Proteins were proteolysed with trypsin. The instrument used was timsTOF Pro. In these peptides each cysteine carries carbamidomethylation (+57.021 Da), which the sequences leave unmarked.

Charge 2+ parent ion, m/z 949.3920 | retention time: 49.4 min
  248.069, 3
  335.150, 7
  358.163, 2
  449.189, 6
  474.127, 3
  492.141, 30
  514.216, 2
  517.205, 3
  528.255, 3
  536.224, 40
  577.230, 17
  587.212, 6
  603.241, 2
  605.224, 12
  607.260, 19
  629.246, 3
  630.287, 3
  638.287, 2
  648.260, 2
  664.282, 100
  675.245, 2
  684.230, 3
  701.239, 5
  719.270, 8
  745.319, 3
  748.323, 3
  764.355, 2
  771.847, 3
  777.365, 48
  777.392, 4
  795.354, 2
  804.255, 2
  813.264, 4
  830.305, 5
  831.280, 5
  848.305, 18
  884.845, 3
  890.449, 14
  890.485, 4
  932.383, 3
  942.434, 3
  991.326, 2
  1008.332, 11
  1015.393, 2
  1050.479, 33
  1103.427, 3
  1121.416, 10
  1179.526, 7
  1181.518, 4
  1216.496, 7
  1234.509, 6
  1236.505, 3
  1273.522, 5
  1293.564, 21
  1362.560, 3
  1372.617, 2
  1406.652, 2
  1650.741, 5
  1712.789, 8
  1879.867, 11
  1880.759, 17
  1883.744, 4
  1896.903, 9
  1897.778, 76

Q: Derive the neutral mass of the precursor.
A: 1896.769 Da = 2 × (m/z − 1.00728).

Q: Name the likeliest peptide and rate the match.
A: SCEDINECLLGASNCR (confident, 99%)

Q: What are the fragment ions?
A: y6+ = 664.282, parent+ = 1897.778, y7+ = 777.365, y4+ = 536.224, y9+ = 1050.479, b4+ = 492.141, y11+ = 1293.564, y5+ = 607.260, b7+ = 848.305, a5+ = 577.230, y8+ = 890.449, b5+ = 605.224, b8+ = 1008.332, b9+ = 1121.416, b6+ = 719.270, b10-H2O+ = 1216.496, y10+ = 1179.526, y2+ = 335.150, b5-H2O+ = 587.212, b10+ = 1234.509, y3+ = 449.189, b7-NH3+ = 831.280, b7-H2O+ = 830.305, b11-H2O+ = 1273.522, y14+ = 1650.741, b12+ = 1362.560, b4-H2O+ = 474.127, b2+ = 248.069, internal-INEC = 517.205, b9-H2O+ = 1103.427, y12+ = 1406.652, b8-NH3+ = 991.326, y11-H2O++ = 638.287

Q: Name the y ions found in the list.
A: y2, y3, y4, y5, y6, y7, y8, y9, y10, y11, y12 and y14.